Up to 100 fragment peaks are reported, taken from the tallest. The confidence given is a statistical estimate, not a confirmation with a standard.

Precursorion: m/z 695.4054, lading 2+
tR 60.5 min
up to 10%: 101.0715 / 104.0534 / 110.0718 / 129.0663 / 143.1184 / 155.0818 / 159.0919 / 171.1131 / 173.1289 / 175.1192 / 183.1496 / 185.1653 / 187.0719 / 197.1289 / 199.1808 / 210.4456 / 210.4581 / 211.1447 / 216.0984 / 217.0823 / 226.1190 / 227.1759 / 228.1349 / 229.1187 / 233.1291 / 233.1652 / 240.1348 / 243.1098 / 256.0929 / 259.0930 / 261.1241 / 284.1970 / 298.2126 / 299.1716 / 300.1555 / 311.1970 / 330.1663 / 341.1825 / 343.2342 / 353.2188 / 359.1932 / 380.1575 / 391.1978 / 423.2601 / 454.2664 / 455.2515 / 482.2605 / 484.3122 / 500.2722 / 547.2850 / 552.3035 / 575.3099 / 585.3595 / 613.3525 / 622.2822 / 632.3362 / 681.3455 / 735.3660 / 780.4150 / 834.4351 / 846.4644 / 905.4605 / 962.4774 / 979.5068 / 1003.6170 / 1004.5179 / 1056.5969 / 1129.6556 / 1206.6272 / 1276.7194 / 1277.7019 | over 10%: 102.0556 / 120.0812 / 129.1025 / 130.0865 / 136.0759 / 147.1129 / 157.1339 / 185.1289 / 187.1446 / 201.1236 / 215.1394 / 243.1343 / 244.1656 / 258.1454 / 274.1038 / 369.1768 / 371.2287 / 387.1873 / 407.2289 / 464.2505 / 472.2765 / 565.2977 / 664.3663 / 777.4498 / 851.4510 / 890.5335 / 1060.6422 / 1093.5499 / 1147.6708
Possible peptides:
* LESGLLLVTGPYK, probability 0.99
PTMs: none
Precursor error: +3.4 ppm
Intensity explained: 68%
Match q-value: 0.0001
Source protein: Large ribosomal subunit protein eL6 (LOC116291922, A0A6P8HF32)
Precursor neutral mass: 1388.796 Da
Residues whose order the peaks leave open: P11-Y12
Peak labels: y1 +K = 147.1129, y3 +PY = 407.2289, y4 +G = 464.2505, y5 +T = 565.2977, y6 +V = 664.3663, y7 +L = 777.4498, y8 +L = 890.5335, y9 +L = 1003.6170, y10 +G = 1060.6422, y11 +S = 1147.6708, y12 +E = 1276.7194, b2 +LE = 243.1343, b3 +S = 330.1663, b4 +G = 387.1873, b5 +L = 500.2722, b6 +L = 613.3525, y1-18 = 129.1025, y1-17 = 130.0865, y5-18 = 547.2850, y11-18 = 1129.6556, b4-18 = 369.1768, b5-18 = 482.2605, a2 = 215.1394, a4 = 359.1932, a5 = 472.2765, a6 = 585.3595, int GL-28 = 143.1184, int GP = 155.0818, int GL = 171.1131, int VT-28 = 173.1289, int LL-28 = 199.1808, int VT = 201.1236, int ES = 217.0823, int LL = 227.1759, int PY-28 = 233.1291, int SGL-18 = 240.1348, int ESG-18 = 256.0929, int SGL = 258.1454, int PY = 261.1241, int ESG = 274.1038, int GLL = 284.1970, int SGLL = 371.2287, imm. E = 102.0556, imm. Y = 136.0759

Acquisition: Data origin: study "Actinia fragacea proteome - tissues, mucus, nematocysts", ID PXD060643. The specimen is from Actinia fragacea. Experimental condition: extract: SDT buffer protein extract, trypsin digest. enzyme=trypsin. Instrument: Q Exactive HF; fragmentation: HCD.